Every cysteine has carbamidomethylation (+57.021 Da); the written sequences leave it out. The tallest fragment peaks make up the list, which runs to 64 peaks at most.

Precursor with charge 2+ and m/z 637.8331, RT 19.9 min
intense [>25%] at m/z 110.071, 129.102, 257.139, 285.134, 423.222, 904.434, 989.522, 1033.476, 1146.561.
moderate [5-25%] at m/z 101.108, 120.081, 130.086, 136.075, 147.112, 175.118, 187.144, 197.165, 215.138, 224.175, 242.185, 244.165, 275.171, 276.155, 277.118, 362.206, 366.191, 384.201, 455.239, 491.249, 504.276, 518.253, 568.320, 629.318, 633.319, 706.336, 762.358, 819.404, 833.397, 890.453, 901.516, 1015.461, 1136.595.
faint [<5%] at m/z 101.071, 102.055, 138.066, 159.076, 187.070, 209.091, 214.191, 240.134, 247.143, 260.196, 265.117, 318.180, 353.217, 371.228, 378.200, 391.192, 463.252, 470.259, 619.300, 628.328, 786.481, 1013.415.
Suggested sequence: KIEAAEEISER - 0.99
Calculated mass: 1273.6514 Da | Error: +0.2 ppm | Cleavages seen: 9 of 10 | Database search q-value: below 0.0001 | Order not shown by the fragments: S9-E10
What each peak is:
175.118	y1 +R
391.192	y3 +SE
504.276	y4 +I
633.319	y5 +E
762.358	y6 +E
833.397	y7 +A
904.434	y8 +A
1033.476	y9 +E
1146.561	y10 +I
242.185	b2 +KI
371.228	b3 +E
1015.461	y9-H2O
224.175	b2-H2O
353.217	b3-H2O
101.108	a1
214.191	a2
629.318	precursor-NH3 2+
102.055	imm(E)

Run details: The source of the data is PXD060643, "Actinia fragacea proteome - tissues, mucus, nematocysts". In terms of species, the sample is from Actinia fragacea. Recorded for this sample: material: nematocysts; extract: SDT buffer protein extract, trypsin digest. Cleavage enzyme: trypsin. MS/MS acquired on Q Exactive HF.